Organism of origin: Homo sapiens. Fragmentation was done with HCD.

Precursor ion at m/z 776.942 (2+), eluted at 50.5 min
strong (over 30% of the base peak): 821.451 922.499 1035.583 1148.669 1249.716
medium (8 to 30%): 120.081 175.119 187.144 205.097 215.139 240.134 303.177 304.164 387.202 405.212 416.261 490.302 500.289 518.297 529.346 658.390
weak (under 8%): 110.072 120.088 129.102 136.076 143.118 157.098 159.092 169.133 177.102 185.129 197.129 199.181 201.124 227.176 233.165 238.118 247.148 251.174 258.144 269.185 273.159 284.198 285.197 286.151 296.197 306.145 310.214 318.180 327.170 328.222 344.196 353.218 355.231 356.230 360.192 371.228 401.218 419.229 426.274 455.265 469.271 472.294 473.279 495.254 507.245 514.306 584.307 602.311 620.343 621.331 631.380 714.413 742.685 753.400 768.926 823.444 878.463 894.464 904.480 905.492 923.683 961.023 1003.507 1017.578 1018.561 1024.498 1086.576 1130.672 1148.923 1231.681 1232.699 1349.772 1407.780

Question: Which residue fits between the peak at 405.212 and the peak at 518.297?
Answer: Gap: 113.085 | Match: leucine or isoleucine (L/I) | Residue mass: 113.084

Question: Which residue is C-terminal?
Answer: Arginine (R).

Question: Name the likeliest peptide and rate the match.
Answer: FGVTLLTYELLQR
Estimated confidence: 0.99

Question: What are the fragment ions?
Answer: 175.119 = y(1)+, 303.177 = y(2)+, 416.261 = y(3)+, 529.346 = y(4)+, 658.390 = y(5)+, 821.451 = y(6)+, 922.499 = y(7)+, 1035.583 = y(8)+, 1148.669 = y(9)+, 1249.716 = y(10)+, 205.097 = b(2)+, 304.164 = b(3)+, 405.212 = b(4)+, 518.297 = b(5)+, 631.380 = b(6)+, 904.480 = y(7)-H2O+, 1017.578 = y(8)-H2O+, 1018.561 = y(8)-NH3+, 286.151 = b(3)-H2O+, 387.202 = b(4)-H2O+, 500.289 = b(5)-H2O+, 714.413 = b(7)-H2O+, 1232.699 = b(11)-H2O+, 177.102 = a(2)+, 490.302 = a(5)+, 129.102 = GV-CO internal, 157.098 = GV internal, 187.144 = TL-CO internal, 197.129 = TL-H2O internal, 199.181 = LL-CO internal, 201.124 = VT internal, 215.139 = TL internal, 227.176 = LL internal, 240.134 = GVT-H2O internal, 258.144 = GVT internal, 310.214 = TLL-H2O internal, 328.222 = TLL internal, 355.231 = LLQ internal, 371.228 = GVTL internal, 507.245 = LTYE internal, 120.081 = F immonium, 136.076 = Y immonium

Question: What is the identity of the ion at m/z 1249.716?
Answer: That peak, m/z 1249.716, is y(10)+: the last 10 residues (TLLTYELLQR), charge 1+.

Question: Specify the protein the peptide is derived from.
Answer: Electrogenic aspartate/glutamate antiporter SLC25A13, mitochondrial (SLC25A13, Q9UJS0), residues 593 to 605.

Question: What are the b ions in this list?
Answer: b2, b3, b4, b5 and b6.